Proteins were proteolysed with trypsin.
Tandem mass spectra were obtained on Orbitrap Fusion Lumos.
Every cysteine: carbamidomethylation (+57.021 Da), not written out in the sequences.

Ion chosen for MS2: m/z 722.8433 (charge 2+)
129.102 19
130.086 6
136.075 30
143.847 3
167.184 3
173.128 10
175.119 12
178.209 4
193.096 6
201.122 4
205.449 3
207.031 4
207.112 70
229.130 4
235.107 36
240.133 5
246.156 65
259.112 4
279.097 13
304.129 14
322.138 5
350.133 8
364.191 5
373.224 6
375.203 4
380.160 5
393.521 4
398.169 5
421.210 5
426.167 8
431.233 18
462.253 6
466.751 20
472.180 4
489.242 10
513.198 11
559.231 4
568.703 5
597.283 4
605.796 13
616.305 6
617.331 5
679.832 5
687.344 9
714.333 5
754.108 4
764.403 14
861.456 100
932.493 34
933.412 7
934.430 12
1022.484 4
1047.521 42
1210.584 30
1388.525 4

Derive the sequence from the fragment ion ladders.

Precursor neutral mass is 1443.672 Da (m/z 722.8433, charge state 2+).

y ladder, read from the C-terminal end, beginning with water plus a proton (19.018):
y1 175.119: +156.101 = R
y2 246.156: +71.037 = A
y4 489.242: +243.086 = possibly D + Q, or E + N, or G + W
y5 617.331: +128.089 = K
y6 764.403: +147.072 = F
y7 861.456: +97.053 = P
y8 932.493: +71.037 = A
y9 1047.521: +115.028 = D
y10 1210.584: +163.063 = Y
Last y ion to MH+: 234.10 = possibly A + Y, or F + S, or H + P

b series | from N-terminus | start H+ (1.007):
b2 235.107: +234.100 = possibly A + Y, or F + S, or H + P
b3 398.169: +163.062 = Y
b4 513.198: +115.029 = D

Putting the steps together: [234.100 Da]YDAPFK[243.086 Da]AR. This is not a full sequence.

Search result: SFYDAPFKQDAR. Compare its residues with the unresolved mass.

234.100 = SF (calculated 234.100)
243.086 = QD (calculated 243.086)
Whole peptide: calculated 1443.678 Da, measured 1443.672.

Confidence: very high, 99%
Assignments:
m/z 861.46: y(7)
m/z 207.11: a(2)
m/z 246.16: y(2)
m/z 1047.52: y(9)
m/z 235.11: b(2)
m/z 932.49: y(8)
m/z 136.08: imm. Y
m/z 1210.58: y(10)
m/z 466.75: y(8)++
m/z 431.23: y(7)++
m/z 764.40: y(6)
m/z 279.10: internal-YD
m/z 605.80: y(10)++
m/z 175.12: y(1)
m/z 513.20: b(4)
m/z 489.24: y(4)
m/z 687.34: internal-PFKQDA
m/z 426.17: internal-FYD
m/z 350.13: internal-YDA
m/z 616.31: internal-PFKQD
m/z 373.22: internal-PFK
m/z 617.33: y(5)
m/z 380.16: b(3)-H2O
m/z 398.17: b(3)
m/z 714.33: precursor-NH3++
m/z 597.28: y(10)-NH3++
m/z 229.13: y(2)-NH3